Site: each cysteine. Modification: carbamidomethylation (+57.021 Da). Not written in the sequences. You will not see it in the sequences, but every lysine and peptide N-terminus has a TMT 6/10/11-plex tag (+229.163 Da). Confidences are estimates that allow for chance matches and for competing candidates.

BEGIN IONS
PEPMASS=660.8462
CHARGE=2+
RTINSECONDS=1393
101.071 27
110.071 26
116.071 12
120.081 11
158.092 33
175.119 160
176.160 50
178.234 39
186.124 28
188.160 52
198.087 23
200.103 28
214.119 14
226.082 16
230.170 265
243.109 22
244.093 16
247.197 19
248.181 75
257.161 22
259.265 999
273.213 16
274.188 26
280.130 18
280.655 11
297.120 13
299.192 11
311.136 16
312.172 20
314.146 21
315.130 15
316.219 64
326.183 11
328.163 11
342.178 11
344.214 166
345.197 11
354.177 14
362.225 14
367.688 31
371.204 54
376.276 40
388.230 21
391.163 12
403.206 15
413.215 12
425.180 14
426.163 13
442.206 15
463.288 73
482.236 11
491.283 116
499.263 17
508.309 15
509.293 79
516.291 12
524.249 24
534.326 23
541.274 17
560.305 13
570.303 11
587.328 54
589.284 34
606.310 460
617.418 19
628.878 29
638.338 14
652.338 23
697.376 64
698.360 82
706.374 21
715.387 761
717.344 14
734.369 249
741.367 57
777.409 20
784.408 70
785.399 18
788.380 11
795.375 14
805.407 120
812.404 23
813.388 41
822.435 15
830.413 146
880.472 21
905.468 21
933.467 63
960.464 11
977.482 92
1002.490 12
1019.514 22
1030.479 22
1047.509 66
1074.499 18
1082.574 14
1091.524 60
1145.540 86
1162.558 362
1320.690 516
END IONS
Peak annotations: y1 175.119, y2 274.188, y3 388.230, y4 516.291, y5 587.328, y6 715.387, y7 830.413, y8 977.482, b1 344.214, b2 491.283, b3 606.310, b4 734.369, b5 805.407, b6 933.467, b7 1047.509, y1-17 158.092, y2-17 257.161, y3-17 371.204, y4-17 499.263, y5-17 570.303, y6-17 698.360, y7-17 813.388, y8-17 960.464, b3-17 589.284, b4-17 717.344, b5-17 788.380, b7-17 1030.479, a1 316.219, a2 463.288, a4 706.374, a5 777.409, a6 905.468, a7 1019.514, precursor-17^2 652.338, precursor 1320.690, int NV-28 186.124, int QA 200.103, int NV 214.119, int QN 243.109, int N[Deamidated]Q 244.093, int AQN 314.146, int N[Deamidated]QA 315.130, int QAQ 328.163, int QNV 342.178, int FN[Deamidated]Q 391.163, int AQNV 413.215, int QAQN 442.206, imm(Q) 101.071, imm(F) 120.081, whole tag 230.170
Peptide call: NFN[Deamidated]QAQNVR - 0.99
Modified residues: deamidation on N3
Monoisotopic mass: 1319.6785 Da
Share of listed intensity explained: 61%
Bonds covered: 8 of 8
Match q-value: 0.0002
Organism: Bacillus subtilis
Measured neutral mass: 1319.678 Da
Order not fixed by the main ion series: none

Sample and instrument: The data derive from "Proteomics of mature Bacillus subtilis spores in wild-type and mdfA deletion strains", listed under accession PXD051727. The analysed material came from Bacillus subtilis PY79. Digestion of the proteins employed trypsin. Note that the instrument was Orbitrap Fusion.